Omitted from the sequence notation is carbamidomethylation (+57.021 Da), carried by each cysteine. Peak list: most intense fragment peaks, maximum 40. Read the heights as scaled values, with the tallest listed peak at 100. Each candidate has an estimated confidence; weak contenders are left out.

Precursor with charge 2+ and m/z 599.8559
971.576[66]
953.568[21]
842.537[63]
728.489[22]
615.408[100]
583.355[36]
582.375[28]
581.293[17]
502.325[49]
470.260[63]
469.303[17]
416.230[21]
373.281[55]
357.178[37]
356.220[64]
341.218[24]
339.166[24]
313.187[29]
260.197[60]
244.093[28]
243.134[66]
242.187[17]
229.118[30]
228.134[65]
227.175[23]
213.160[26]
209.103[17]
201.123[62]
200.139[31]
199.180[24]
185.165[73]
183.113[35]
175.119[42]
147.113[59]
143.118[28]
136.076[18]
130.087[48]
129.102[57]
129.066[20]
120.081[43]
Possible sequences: {"GAVENILEILK": "99%"}
Modified residues: none; Theoretical neutral mass: 1197.6969 Da; Mass error: +0.3 ppm; Explained intensity: 74%; Order not shown by the fragments: G1-A2
What each peak is:
971.576[66] = y8+
953.568[21] = y8-H2O+
842.537[63] = y7+
728.489[22] = y6+
615.408[100] = y5+
583.355[36] = ?
582.375[28] = ?
581.293[17] = ?
502.325[49] = y4+
470.260[63] = ENIL internal
469.303[17] = ILEI internal
416.230[21] = ?
373.281[55] = y3+
357.178[37] = b4+
356.220[64] = ILE internal
341.218[24] = NIL internal
339.166[24] = b4-H2O+
313.187[29] = ?
260.197[60] = y2+
244.093[28] = EN internal
243.134[66] = LE internal
242.187[17] = y2-H2O+
229.118[30] = VE internal
228.134[65] = b3+
227.175[23] = IL internal
213.160[26] = ?
209.103[17] = ?
201.123[62] = VE-CO internal
200.139[31] = a3+
199.180[24] = IL-CO internal
185.165[73] = ?
183.113[35] = ?
175.119[42] = ?
147.113[59] = y1+
143.118[28] = ?
136.076[18] = ?
130.087[48] = y1-NH3+
129.102[57] = y1-H2O+
129.066[20] = b2+
120.081[43] = ?

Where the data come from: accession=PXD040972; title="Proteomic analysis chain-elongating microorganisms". A chain-elongating enrichment culture dominated by Clostridium kluyveri was grown in batch bioreactors with ethanol as the only substrate (or with added acetate or butyrate) to test whether the catabolic stoichiometry shifts, for example to direct ethanol-to-hexanoate conversion. Whole-cell shotgun proteomics compared biomass from the inoculum with samples taken at the start of later metabolic phases of the ethanol-only batch, each injected in technical replicate. Sample conditions: organism: Clostridium kluyveri-dominated enrichment culture; material: cell pellet; medium: mineral medium. Peptides were produced with trypsin as the protease. Note that the data were acquired on Q Exactive with HCD fragmentation.